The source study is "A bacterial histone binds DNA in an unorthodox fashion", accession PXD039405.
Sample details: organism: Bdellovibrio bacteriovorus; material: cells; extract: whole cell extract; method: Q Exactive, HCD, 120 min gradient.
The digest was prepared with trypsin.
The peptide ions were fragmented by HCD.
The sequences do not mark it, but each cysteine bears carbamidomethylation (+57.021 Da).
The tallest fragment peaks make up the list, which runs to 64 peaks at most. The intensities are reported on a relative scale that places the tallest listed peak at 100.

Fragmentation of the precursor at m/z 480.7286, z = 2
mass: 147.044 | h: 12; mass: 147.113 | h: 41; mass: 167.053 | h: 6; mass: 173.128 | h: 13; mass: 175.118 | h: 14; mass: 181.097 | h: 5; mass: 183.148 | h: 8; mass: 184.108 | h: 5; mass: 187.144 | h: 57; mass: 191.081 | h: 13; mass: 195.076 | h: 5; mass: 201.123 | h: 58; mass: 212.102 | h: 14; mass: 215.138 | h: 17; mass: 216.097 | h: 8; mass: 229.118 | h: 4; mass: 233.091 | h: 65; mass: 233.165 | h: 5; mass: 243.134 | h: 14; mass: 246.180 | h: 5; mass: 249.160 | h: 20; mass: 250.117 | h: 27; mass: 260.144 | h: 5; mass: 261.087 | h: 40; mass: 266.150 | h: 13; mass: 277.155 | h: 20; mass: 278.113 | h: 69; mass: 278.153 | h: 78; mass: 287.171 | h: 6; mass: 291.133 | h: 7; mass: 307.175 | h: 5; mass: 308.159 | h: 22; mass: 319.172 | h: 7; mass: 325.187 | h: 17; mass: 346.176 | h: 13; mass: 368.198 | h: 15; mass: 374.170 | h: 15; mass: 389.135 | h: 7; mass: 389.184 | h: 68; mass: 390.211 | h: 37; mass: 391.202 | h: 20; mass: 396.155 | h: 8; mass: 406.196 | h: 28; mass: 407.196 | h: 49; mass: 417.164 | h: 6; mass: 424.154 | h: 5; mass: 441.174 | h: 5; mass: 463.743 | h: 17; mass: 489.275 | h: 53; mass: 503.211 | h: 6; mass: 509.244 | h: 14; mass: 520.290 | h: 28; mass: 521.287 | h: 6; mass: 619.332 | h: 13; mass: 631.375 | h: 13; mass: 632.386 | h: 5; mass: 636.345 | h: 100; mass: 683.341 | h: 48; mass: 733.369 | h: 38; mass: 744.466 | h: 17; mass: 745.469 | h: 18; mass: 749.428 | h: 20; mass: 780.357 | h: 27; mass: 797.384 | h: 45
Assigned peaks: 147.113 -> y1 | 278.153 -> y2 | 407.196 -> y3 | 683.341 -> y5 | 797.384 -> y6 | 278.113 -> b2 | 441.174 -> b3 | 260.144 -> y2-H2O | 389.184 -> y3-H2O | 780.357 -> y6-NH3 | 261.087 -> b2-NH3 | 424.154 -> b3-NH3 | 250.117 -> a2 | 406.196 -> internal YIE
Shortlist: {"YNYIEMK": "very high"}
Molecular formula: C44H65N9O13S; Monoisotopic mass: 959.4423 Da; Intensity explained: 37%; Bond coverage: 6 of 6; Organism: Bdellovibrio bacteriovorus; Neutral mass: 959.443 Da; Residues whose order the peaks leave open: none
Likely interfering peptide: NPLFVASGR, 2+, precursor 480.77. Ions: 175.118 -> y1 | 212.102 -> b2 | 319.172 -> y3 | 325.187 -> b3 | 390.211 -> y4 | 489.275 -> y5 | 636.345 -> y6 | 749.428 -> y7